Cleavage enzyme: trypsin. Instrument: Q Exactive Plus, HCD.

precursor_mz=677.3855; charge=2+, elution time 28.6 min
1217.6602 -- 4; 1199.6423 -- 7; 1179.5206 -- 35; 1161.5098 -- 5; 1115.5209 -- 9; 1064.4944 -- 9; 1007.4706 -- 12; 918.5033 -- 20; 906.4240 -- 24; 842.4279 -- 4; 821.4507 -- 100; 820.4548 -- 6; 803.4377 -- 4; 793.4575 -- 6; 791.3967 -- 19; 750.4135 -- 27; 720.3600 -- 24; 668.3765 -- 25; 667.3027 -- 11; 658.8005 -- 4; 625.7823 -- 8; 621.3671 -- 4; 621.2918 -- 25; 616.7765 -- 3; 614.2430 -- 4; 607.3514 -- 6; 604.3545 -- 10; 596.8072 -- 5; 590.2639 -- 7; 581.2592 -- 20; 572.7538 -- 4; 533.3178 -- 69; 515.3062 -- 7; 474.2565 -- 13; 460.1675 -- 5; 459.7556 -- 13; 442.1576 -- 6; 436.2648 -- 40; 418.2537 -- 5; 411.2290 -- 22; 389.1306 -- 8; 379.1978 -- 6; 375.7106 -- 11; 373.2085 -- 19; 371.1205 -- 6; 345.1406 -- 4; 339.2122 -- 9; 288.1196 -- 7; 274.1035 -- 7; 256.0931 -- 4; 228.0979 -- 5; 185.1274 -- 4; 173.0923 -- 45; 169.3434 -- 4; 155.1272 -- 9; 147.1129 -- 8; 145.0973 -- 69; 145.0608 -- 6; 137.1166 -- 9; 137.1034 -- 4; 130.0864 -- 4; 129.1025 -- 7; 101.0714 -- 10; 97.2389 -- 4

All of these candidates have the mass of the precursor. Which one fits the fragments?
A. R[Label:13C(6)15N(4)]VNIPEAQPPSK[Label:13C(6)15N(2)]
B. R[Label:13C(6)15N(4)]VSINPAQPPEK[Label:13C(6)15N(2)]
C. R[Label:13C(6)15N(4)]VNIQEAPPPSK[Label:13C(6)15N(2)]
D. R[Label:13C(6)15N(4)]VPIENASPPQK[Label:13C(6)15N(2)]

Result: C, R[Label:13C(6)15N(4)]VNIQEAPPPSK[Label:13C(6)15N(2)]. Matched fragment ions of the b and y series: 6 for A, 2 for B, 13 for C and 2 for D.

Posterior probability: 99%
Interpreted peaks:
ion	m/z
b7	821.45
y5	533.32
y4	436.26
b6	750.41
parent-H2O²⁺	668.38
b7²⁺	411.23
b8	918.50
b8²⁺	459.76
b6²⁺	375.71
y6	604.35
immonium Q	101.07
y1-H2O	137.12
y1	155.13
y3	339.21
y5-H2O	515.31
b11	1199.64
a7	793.46
int PPPS	379.20
y4-H2O	418.25
b7-H2O	803.44
b5	621.37